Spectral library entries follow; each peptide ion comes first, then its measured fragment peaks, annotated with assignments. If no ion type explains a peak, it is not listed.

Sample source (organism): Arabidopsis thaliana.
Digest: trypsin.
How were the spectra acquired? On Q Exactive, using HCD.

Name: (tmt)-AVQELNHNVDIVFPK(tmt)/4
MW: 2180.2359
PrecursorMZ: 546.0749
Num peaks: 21
110.073 302 imm. H
120.082 923 imm. F
230.173 194 intact tag
237.171 404 y2++
376.281 497 y1+
400.283 48 b2+
466.211 58 int HNVD
473.335 903 y2+
511.293 236 b7++
559.805 72 b8-NH3++
568.315 416 b8++
609.339 39 b9-NH3++
617.849 152 b9++
620.406 139 y3+
657.387 115 b4+
666.356 46 b10-H2O++
666.854 221 b10-NH3++
675.364 999 b10++
731.906 77 b11++
770.479 86 b5+
884.520 245 b6+
Probability correct: 0.99

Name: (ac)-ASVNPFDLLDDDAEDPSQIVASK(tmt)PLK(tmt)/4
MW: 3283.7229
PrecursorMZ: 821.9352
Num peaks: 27
120.080 86 imm. F
185.091 107 int PS
201.087 256 b2+
230.170 310 intact tag
272.160 134 a3+
282.144 386 b3-H2O+
295.140 205 int PSQ-H2O
300.155 207 b3+
301.154 141 int SVN
313.153 182 int PSQ
360.153 548 int PFD
376.274 213 y1+
473.239 127 int PFDL
474.191 104 int NPFD
515.857 116 y5++
551.373 529 y6++
586.412 812 y3+
600.909 833 y7++
657.448 370 y8++
712.963 108 y9-NH3++
721.483 261 y9++
764.991 199 y10++
813.517 999 y11++
871.022 106 y12++
935.558 107 y13++
1101.740 224 y6+
1200.812 191 y7+
Probability correct: 0.99

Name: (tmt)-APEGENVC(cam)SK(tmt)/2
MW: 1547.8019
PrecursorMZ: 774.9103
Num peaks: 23
230.171 999 intact tag
273.213 406 a1+
301.209 513 b1+
376.281 193 y1+
413.167 59 int PEGE
463.314 124 y2+
499.308 50 a3+
527.212 49 int PEGEN
527.304 85 b3+
623.340 367 y3+
624.814 84 y9++
626.282 52 int PEGENV
713.367 71 b5+
722.404 106 y4+
765.897 70 prec-H2O++
766.405 84 prec-NH3++
799.415 46 a6+
827.407 148 b6+
836.451 134 y5+
926.484 90 b7+
965.508 66 y6+
1022.522 161 y7+
1248.614 556 y9+
Probability correct: 0.90